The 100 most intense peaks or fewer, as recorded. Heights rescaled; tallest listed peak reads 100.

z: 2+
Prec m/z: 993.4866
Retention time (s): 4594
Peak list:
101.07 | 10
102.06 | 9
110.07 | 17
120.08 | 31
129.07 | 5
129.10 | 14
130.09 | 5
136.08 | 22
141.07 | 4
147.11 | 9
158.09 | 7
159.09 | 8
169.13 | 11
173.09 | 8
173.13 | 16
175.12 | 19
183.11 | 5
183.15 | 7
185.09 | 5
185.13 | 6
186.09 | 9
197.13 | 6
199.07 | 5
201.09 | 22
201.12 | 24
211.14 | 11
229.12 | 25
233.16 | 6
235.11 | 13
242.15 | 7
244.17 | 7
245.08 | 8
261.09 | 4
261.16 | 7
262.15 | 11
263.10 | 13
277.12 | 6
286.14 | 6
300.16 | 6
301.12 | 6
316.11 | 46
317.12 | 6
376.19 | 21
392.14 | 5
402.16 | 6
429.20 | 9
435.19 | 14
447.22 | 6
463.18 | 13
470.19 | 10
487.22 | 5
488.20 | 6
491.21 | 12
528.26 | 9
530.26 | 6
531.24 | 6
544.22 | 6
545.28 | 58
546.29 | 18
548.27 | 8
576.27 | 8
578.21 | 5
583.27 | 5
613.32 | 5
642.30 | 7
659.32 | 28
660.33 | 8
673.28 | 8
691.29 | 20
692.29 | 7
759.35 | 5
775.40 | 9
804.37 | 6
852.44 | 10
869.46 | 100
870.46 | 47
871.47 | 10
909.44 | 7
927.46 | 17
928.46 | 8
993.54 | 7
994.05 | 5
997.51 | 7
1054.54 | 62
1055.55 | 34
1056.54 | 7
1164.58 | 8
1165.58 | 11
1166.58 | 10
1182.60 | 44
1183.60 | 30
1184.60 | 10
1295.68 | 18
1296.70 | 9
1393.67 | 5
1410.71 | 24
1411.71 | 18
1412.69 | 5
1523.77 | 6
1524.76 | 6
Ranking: {"AEDFLDIQGQPINPWSR": "99%"}
PTMs: none
Matched intensity: 76%
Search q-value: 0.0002
Protein match: V-type proton ATPase subunit B (Vha55, P31409)
Residues: 126-142
Protein's organism: Drosophila melanogaster
Order not fixed by the main ion series: A1-E2, P11-I12, P14-W15
What each peak is: Imm-Q (101.07), Imm-E (102.06), Imm-F (120.08), y1-NH3+ (158.09), Imm-W (159.09), a2+ (173.09), y1+ (175.12), internal-PI-CO (183.15), internal-QG (186.09), b2+ (201.09), internal-LD-CO (201.12), internal-PI (211.14), internal-LD (229.12), internal-FL-CO (233.16), internal-DF-CO (235.11), internal-IQ (242.15), internal-ED (245.08), internal-FL (261.16), y2+ (262.15), internal-DF (263.10), b3+ (316.11), b3+ isotope (317.12), internal-DFL (376.19), internal-EDF (392.14), a4+ (435.19), b4+ (463.18), internal-DFLD (491.21), y4-NH3+ (528.26), y4+ (545.28), y4+ isotope (546.29), a5+ (548.27), b5+ (576.27), y5-NH3+ (642.30), y5+ (659.32), y5+ isotope (660.33), b6-H2O+ (673.28), b6+ (691.29), b6+ isotope (692.29), b7+ (804.37), y7-NH3+ (852.44), y7+ (869.46), y7+ isotope (870.46), y7+ 2nd isotope (871.47), y8+ (997.51), y9+ (1054.54), y9+ isotope (1055.55), y9+ 2nd isotope (1056.54), y10-H2O+ (1164.58), y10-NH3+ (1165.58), y10-NH3+ isotope (1166.58), y10+ (1182.60), y10+ isotope (1183.60), y10+ 2nd isotope (1184.60), y11+ (1295.68), y12-NH3+ (1393.67), y12+ (1410.71), y12+ isotope (1411.71)

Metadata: The sample was sourced from Drosophila melanogaster. The digesting enzyme was trypsin. Mass spectrometer: Q Exactive. Fragmentation method: HCD.